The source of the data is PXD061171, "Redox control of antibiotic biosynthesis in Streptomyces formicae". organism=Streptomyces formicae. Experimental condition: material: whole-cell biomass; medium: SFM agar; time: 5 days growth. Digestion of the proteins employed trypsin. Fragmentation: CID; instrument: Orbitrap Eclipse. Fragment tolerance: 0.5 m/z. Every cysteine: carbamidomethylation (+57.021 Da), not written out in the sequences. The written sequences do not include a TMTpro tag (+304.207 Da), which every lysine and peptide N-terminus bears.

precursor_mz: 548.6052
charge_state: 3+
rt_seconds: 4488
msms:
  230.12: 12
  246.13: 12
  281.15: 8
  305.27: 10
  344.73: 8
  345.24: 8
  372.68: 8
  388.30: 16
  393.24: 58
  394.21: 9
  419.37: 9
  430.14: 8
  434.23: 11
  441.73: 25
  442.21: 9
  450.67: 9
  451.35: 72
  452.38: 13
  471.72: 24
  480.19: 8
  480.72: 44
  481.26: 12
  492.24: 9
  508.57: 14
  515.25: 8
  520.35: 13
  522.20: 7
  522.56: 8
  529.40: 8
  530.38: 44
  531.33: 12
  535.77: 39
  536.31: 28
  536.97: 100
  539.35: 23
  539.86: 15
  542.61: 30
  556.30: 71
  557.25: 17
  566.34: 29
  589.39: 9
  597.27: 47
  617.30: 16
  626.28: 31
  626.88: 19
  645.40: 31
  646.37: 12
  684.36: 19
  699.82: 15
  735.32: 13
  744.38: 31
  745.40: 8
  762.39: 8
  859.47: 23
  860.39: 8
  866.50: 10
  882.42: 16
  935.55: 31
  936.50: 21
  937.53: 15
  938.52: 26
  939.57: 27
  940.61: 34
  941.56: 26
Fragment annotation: y2 246.13; y3 393.24; y3 iso1 394.21; b4 2+ 430.14; b1 434.23; y7 2+ 450.67; b5-H2O 2+ 471.72; b5 2+ 480.72; y8-H2O 2+ 515.25; b6-H2O 2+ 535.77; y4 556.30; y4 iso1 557.25; b2 597.27; b7-H2O 2+ 617.30; b7 2+ 626.28; y5 684.36; b8 2+ 699.82; b9 2+ 735.32; b3 744.38; b3 iso1 745.40; b4 859.47; b4 iso1 860.39
Ranking:
1. EYFDTQYFAR	very high
Mods: only the fixed ones
Calculated monoisotopic mass: 1642.7952 Da
Matched intensity: 38%
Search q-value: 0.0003
Protein: SnoaL-like domain-containing protein (KY5_6731, A0A291QJ47)
Protein's organism: Streptomyces formicae
Residues whose order the peaks leave open: none